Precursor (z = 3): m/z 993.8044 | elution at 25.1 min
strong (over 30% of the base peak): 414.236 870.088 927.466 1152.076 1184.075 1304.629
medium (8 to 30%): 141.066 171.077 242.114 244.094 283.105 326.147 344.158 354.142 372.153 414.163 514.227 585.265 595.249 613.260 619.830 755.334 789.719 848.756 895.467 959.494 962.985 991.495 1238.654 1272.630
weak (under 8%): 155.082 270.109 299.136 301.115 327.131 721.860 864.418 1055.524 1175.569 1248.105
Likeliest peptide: GDAGAP(+15.99)GAP(+15.99)GSQGAP(+15.99)GLQGM(+15.99)P(+15.99)GERGAAGLP(+15.99)GPK (35%)
Precursor neutral mass: 2978.391 Da
Fragment annotation:
155.082	int. GP
171.077	int. P(+15.99)G
242.114	int. GAP(+15.99)
244.094	b3
283.105	b4-H2O
299.136	int. GAP(+15.99)G
301.115	b4
344.158	a5
354.142	b5-H2O
372.153	b5
414.236	y4
514.227	int. P(+15.99)GSQGA
585.265	a8
595.249	b8-H2O
613.260	b8
619.830	y13^2
721.860	y15^2
895.467	y19-CH4SO^2
927.466	y19^2
959.494	y21-CH4SO^2
962.985	y20^2
991.495	y21^2
1055.524	y22^2
1152.076	y25-CH4SO^2
1175.569	y25-NH3^2
1184.075	y25^2
1238.654	y13
1248.105	y27^2
1272.630	y28-CH4SO^2
1304.629	y28^2

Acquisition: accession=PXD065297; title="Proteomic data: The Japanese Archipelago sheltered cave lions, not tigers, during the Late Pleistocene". Sample conditions: organism: Panthera leo; material: bone; setting: modern museum specimen; extract: ammonium bicarbonate extraction, trypsin digestion. Peptides were produced with trypsin as the protease. Setup: Orbitrap Exploris 480, HCD.